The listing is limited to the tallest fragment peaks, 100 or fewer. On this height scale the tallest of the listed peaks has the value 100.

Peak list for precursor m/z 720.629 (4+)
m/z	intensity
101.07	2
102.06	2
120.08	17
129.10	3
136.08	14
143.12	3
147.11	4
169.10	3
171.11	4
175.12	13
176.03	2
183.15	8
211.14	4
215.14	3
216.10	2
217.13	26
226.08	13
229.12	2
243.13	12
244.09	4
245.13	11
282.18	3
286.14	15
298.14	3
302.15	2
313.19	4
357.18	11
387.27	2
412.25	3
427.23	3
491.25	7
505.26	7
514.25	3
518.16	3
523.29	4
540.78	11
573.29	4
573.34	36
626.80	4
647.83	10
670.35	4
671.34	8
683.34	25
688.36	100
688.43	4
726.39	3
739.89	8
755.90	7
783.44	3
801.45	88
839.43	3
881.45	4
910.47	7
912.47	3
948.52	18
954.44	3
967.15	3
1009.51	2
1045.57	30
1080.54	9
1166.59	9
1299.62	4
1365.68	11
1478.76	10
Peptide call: LGDPAEYAHLVQAIIENPFLNGEVIR via the M+1 peak
Certainty: probable, 90%
Close rivals: nothing close
Mods: none | Chemical formula: C131H204N34O39 | Calculated mass: 2877.5025 Da | Measured neutral mass: 2878.487 Da (M+1 peak) | Order taken from the database: L1-G2, P4-H9, L10-V11, I15-N21, G22-E23, V24-I25
Peak annotations: {"imm(Q)": 101.07, "imm(E)": 102.06, "imm(F)": 120.08, "imm(Y)": 136.08, "a2": 143.12, "b2": 171.11, "y1": 175.12, "b3": 286.14, "int PAE": 298.14, "int QAI": 313.19, "int IEN": 357.18, "y3": 387.27, "int LVQA": 412.25, "y5": 573.34, "b12^2": 647.83, "y6-NH3": 670.35, "b13^2": 683.34, "b14^2": 739.89, "y7-NH3": 783.44, "b9": 954.44, "b11": 1166.59, "b13": 1365.68, "b14": 1478.76}

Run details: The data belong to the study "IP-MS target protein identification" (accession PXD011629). Sample conditions: material: SDS-PAGE gel band of immunoprecipitate; treatment: immunoprecipitation with monoclonal antibody; extract: antibody pull-down, in-gel digest. The protease used was trypsin. Fragmentation type: HCD.